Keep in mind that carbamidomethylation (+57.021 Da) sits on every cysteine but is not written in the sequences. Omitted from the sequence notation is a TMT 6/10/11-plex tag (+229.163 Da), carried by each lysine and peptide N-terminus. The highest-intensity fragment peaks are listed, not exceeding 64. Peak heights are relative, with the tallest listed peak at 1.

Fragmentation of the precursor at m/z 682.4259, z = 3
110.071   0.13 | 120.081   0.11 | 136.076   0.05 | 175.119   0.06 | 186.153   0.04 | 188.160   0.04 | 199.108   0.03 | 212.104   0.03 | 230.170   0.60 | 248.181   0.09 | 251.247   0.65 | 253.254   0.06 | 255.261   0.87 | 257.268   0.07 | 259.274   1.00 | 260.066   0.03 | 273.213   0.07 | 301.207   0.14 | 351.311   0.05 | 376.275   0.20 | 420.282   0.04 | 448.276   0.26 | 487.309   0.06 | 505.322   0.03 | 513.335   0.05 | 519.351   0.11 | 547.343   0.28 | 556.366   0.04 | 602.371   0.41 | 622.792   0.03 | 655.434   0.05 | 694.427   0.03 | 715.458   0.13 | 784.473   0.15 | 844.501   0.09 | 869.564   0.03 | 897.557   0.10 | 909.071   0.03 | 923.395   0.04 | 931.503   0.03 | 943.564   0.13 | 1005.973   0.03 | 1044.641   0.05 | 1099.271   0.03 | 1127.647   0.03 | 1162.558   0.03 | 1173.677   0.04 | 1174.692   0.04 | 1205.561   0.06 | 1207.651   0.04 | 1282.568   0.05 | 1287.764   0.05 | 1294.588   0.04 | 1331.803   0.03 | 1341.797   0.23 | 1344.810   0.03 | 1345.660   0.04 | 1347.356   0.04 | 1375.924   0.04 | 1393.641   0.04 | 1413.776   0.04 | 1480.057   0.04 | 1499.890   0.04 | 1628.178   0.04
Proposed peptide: AFVPTKVELPEK
Confidence: almost certain, 99%
Molecular formula: C88[13C]12H164N17[15N]3O24
Monoisotopic mass: 2044.2541 Da
Explained intensity: 40%
Species: Mytilus galloprovincialis
Precursor neutral mass: 2044.256 Da
Annotation:
m/z 376.275: y1
m/z 505.322: y2
m/z 602.371: y3
m/z 715.458: y4
m/z 844.501: y5
m/z 943.564: y6
m/z 301.207: b1
m/z 448.276: b2
m/z 547.343: b3
m/z 487.309: y2-H2O
m/z 273.213: a1
m/z 420.282: a2
m/z 519.351: a3
m/z 556.366: PTK internal
m/z 655.434: VPTK internal
m/z 784.473: PTKVE internal
m/z 897.557: PTKVEL internal
m/z 120.081: imm(F)
m/z 230.170: cleaved tag

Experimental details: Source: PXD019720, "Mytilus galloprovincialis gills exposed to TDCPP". The sample is from Mytilus galloprovincialis. Conditions of this sample: run type: fraction series; material: gills; mixed conditions: control, solvent control (acetone) and TDCPP 10 µg/L at 7 and 28 days; extract: high pH reversed-phase peptide fraction; fraction: fraction 7. The proteins underwent trypsin digestion. Spectra from LTQ Orbitrap Elite.